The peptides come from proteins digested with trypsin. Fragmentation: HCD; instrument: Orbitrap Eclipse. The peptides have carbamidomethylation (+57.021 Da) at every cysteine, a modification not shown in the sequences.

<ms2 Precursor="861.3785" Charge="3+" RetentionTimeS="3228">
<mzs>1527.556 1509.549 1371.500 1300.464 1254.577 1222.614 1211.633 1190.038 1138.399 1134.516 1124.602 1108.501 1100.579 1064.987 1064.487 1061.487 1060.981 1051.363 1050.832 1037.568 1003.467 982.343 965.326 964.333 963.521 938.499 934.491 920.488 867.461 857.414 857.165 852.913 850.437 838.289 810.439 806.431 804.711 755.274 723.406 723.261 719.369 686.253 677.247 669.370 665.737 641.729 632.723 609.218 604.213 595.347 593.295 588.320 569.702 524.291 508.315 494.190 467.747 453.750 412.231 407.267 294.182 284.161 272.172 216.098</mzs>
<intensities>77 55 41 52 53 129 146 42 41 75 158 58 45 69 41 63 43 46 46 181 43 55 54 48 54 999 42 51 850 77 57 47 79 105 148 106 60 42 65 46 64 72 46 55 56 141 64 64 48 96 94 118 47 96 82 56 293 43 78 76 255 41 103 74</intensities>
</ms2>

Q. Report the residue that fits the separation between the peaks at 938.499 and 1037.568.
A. The step is 99.069; valine (V) has residue mass 99.068 and matches it.

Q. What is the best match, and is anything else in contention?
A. YSQDDNDGSSSSGASSVAGSQSTLFK [very strong, 99%]

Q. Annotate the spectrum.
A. 938.499: y9 | 867.461: y8 | 294.182: y2 | 1037.568: y10 | 1124.602: y11 | 810.439: y7 | 1211.633: y12 | 838.289: b7 | 595.347: y5 | 508.315: y4 | 850.437: y8-NH3 | 1527.556: b16-H2O | 407.267: y3 | 216.098: int(SQ) | 723.406: y6 | 609.218: b5 | 494.190: b4 | 982.343: b9 | 1300.464: b13 | 920.488: y9-H2O | 964.333: b9-H2O | 1051.363: b10-H2O | 723.261: b6 | 1138.399: b11-H2O | 1371.500: b14
Likely interfering peptide: VSTRPQHQIQFDEEMDNSSLHLEKPSDFK, 4+, precursor 861.42. Ions: 593.295: y5 | 669.370: b6 | 806.431: b7 | 934.491: b8 | 963.521: y8 | 1100.579: y9